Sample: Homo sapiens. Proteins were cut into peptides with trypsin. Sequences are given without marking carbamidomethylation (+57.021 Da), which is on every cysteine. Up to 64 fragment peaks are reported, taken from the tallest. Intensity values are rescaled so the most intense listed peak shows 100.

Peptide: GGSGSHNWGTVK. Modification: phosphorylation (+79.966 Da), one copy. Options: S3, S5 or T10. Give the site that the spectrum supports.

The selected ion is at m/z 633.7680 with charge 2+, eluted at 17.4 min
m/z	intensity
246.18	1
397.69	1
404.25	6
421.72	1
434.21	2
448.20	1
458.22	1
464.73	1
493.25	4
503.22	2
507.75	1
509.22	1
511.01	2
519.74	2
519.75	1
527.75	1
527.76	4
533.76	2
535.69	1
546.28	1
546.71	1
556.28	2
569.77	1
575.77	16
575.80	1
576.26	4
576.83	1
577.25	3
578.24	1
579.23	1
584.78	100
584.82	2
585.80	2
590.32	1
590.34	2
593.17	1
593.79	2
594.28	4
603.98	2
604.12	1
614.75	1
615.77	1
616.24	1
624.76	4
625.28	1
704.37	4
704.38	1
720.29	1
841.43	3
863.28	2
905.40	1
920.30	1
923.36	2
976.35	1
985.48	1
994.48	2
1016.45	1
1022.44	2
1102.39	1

Ion evidence (y8++ at 464.73, y9++ at 493.25 and y9 at 985.48) fits S3, not S5. With the modification on S3 there is a fit to y4 at 404.25, y9++ at 493.25 and y6 at 704.37; with it on T10 there is not. The modification lies on S3, hence GGS[Phospho]GSHNWGTVK.

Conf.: 99%
Ions assigned: y2 = 246.18; y4 = 404.25; y8++ = 464.73; y9++ = 493.25; y10-H3PO4++ = 527.76; y11-H3PO4++ = 556.28; b7-H3PO4 = 579.23; p-H3PO4++ = 584.78; y5 = 590.32; p-H2O++ = 624.76; y6 = 704.37; y7 = 841.43; b8 = 863.28; b9 = 920.30; b10-H3PO4 = 923.36; y9 = 985.48; b11-H3PO4 = 1022.44; b11-H2O = 1102.39